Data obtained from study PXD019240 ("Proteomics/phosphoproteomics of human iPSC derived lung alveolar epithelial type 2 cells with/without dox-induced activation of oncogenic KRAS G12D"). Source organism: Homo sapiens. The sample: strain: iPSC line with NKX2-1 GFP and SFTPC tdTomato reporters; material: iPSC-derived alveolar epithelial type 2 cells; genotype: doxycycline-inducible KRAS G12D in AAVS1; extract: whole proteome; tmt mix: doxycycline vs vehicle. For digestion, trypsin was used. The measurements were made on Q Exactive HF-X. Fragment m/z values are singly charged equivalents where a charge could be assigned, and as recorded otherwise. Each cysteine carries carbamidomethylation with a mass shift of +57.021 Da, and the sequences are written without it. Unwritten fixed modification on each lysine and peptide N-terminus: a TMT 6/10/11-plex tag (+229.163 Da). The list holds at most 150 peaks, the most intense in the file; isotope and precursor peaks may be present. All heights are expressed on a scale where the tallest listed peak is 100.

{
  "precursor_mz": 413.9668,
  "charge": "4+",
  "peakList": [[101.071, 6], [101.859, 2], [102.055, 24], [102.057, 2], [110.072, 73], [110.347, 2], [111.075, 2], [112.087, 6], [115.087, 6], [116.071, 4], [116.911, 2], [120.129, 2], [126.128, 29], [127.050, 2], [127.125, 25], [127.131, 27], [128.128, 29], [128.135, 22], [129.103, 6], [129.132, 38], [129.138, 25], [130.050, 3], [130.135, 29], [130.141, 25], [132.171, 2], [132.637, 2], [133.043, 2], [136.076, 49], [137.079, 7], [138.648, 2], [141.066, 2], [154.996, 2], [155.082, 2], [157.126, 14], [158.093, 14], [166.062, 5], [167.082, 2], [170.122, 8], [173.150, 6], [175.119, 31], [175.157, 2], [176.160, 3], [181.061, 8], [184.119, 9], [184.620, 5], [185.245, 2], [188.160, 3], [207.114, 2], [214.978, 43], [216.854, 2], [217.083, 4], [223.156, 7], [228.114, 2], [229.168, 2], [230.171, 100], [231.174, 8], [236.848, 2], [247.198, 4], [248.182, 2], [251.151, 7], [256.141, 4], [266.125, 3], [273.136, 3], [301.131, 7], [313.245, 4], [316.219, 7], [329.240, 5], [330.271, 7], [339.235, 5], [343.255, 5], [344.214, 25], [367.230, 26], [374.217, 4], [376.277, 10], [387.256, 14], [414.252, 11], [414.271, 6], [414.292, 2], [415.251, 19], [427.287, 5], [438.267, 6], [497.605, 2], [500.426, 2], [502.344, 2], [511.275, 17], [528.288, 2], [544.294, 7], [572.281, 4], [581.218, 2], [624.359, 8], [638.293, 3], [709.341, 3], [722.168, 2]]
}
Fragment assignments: 175.119 y1+, 374.217 y3+, 511.275 y4+, 256.141 y4++, 624.359 y5+, 344.214 b1+, 544.294 b3+, 158.093 y1-NH3+, 316.219 a1+, 387.256 a2+, 101.071 immonium Q, 102.055 immonium E, 110.072 immonium H, 112.087 immonium R-NH3, 136.076 immonium Y, 230.171 whole tag, 126.128 tag reporter, 127.125 tag reporter, 127.131 tag reporter, 128.128 tag reporter, 128.135 tag reporter, 129.132 tag reporter, 129.138 tag reporter, 130.135 tag reporter, 130.141 tag reporter, 111.075 immonium H isotope, 137.079 immonium Y isotope, 231.174 whole tag isotope
Rank 1: NAENAYHIHQAR
Match confidence: confident, 99%
Modifications: only the fixed ones
Elemental formula: C68[13C]4H110N23[15N]O21
Error: -0.1 ppm
Bond coverage: 6 of 11
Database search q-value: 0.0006
Precursor neutral mass: 1651.838 Da